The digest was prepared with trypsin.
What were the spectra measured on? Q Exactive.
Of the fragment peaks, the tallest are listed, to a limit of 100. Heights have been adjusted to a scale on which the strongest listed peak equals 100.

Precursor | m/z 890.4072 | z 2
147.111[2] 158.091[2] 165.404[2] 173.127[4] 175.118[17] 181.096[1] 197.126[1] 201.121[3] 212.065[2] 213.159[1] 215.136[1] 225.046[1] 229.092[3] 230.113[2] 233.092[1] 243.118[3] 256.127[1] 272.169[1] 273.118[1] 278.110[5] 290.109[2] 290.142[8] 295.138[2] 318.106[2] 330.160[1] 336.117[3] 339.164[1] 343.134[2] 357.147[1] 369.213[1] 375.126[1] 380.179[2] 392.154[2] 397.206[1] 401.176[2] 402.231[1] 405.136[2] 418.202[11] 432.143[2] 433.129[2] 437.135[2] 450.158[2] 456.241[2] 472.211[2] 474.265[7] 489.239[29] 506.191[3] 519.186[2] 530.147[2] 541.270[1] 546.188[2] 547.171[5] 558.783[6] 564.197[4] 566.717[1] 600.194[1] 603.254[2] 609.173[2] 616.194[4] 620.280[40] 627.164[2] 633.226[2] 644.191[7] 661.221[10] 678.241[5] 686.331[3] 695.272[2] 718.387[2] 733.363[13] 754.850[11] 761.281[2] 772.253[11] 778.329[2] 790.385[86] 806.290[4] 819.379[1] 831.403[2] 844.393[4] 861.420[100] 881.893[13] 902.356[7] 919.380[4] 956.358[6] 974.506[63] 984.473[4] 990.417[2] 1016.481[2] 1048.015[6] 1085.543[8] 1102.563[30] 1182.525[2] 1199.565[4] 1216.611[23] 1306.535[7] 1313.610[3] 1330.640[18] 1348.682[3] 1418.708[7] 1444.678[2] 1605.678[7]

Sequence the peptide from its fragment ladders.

The precursor ion (m/z 890.4072, charge 2+) has a neutral mass of 1778.800 Da.

We read the y series from the C-terminus, starting from water plus a proton (19.018):
y1 175.118: +156.100 = R
y2 290.142: +115.024 = D
y3 418.202: +128.060 = Q
y4 489.239: +71.037 = A
y5 620.280: +131.041 = M
y6 733.363: +113.083 = L/I
y7 790.385: +57.022 = G
y8 861.420: +71.035 = A
y9 974.506: +113.086 = L/I
y10 1102.563: +128.057 = Q
y11 1216.611: +114.048 = N
y12 1330.640: +114.029 = N
y13 1444.678: +114.038 = N
From the last y ion up to MH+: 335.13 = a gap that this step does not resolve

Reading from the N-terminal end, the b series starts at a proton (1.007):
b 336.117: +335.110 = a gap that this step does not resolve
b 450.158: +114.041 = N
b 564.197: +114.039 = N
b 678.241: +114.044 = N
b 806.290: +128.049 = Q
b 919.380: +113.090 = L/I
b 990.417: +71.037 = A
b 1605.678: +615.261 = a gap that this step does not resolve
End of the b ladder to MH+ - H2O: 156.12 = R

Partial sequence: <gap 335.110>NNNQLAGLMAQDR. L = Leu or Ile.

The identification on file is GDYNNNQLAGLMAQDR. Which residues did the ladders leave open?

GDY weighs 335.112, for the gap of 335.110.
The whole peptide comes to 1778.801 Da, against 1778.800 measured.

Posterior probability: 99%
Assignments: y_1 at 175.12, y_2 at 290.14, y_3 at 418.20, y_4 at 489.24, y_5 at 620.28, y_6 at 733.36, y_7 at 790.39, y_8 at 861.42, y_9 at 974.51, y_10 at 1102.56, y_11 at 1216.61, y_12 at 1330.64, y_13 at 1444.68, b_3 at 336.12, b_4 at 450.16, b_5 at 564.20, b_6 at 678.24, b_7 at 806.29, b_8 at 919.38, b_9 at 990.42, b_15 at 1605.68, y_1-NH3 at 158.09, y_2-NH3 at 273.12, y_3-NH3 at 401.18, y_4-NH3 at 472.21, y_5-NH3 at 603.25, y_8-NH3 at 844.39, y_10-NH3 at 1085.54, y_11-NH3 at 1199.57, y_12-NH3 at 1313.61, b_3-H2O at 318.11, b_4-H2O at 432.14, b_4-NH3 at 433.13, b_5-H2O at 546.19, b_5-NH3 at 547.17, b_6-NH3 at 661.22, b_8-NH3 at 902.36, prec-NH3++ at 881.89, NN internal at 229.09, YN internal at 278.11, NNN internal at 343.13, NNQ internal at 357.15, YNN internal at 392.15